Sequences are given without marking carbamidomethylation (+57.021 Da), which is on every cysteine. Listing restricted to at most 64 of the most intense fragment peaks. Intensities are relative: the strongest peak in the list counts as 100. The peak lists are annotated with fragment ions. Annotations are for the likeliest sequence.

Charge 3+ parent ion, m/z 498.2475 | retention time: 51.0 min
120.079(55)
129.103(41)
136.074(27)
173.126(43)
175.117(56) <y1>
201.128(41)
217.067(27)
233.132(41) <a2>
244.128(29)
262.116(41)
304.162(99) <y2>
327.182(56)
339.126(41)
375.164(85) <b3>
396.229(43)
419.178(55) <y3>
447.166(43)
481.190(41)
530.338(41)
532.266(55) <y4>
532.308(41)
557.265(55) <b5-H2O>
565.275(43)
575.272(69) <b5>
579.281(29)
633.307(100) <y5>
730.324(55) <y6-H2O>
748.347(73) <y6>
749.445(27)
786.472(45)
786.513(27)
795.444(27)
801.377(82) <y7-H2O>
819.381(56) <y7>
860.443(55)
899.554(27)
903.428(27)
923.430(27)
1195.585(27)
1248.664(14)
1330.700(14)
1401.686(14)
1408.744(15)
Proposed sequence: M[Oxidation]INLSVADTIDER 99%
Formula: C61H105N17O24S
Monoisotopic mass: 1491.7239 Da
Cleavages seen: 9 of 12
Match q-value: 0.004
Order taken from the database: M1-N3, L4-S5

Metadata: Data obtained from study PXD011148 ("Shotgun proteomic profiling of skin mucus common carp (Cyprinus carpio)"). Sample from Cyprinus carpio. Digestion protease: trypsin. Spectra from TripleTOF 5600.